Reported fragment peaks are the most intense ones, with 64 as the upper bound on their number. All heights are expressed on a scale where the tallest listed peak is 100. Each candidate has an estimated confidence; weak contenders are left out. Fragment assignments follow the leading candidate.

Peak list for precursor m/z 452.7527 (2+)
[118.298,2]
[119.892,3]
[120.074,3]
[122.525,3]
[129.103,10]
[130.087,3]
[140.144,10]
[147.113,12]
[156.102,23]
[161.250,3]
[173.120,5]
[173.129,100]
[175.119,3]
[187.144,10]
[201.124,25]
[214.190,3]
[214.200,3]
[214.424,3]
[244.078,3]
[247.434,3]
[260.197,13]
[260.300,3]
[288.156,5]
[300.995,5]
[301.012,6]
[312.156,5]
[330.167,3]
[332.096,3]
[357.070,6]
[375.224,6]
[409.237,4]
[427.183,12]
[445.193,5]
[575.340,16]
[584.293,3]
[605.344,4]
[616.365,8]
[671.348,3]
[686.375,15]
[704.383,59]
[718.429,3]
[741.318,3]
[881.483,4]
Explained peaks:
129.10: y1-H2O+
130.09: y1-NH3+
147.11: y1+
173.13: a2+
201.12: b2+
260.20: y2+
312.16: b3-H2O+
330.17: b3+
375.22: y3+
409.24: y6++
427.18: int EK[+72.0211]D-H2O
445.19: int EK[+72.0211]D
575.34: y4+
686.38: y5-H2O+
704.38: y5+
Leading candidate: SLEK[+72.0211]DLK [75%]; another sequence or form [25%]
Measured neutral mass: 903.491 Da

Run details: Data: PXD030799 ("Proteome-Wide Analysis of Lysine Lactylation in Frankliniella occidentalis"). Origin (species): Frankliniella sp. BIOUG14947-G11. Sample details: material: whole insect; extract: anti-lactyllysine immunoaffinity enrichment. Proteolysis: trypsin. For these measurements the instrument was Q Exactive HF and fragmentation was done by HCD.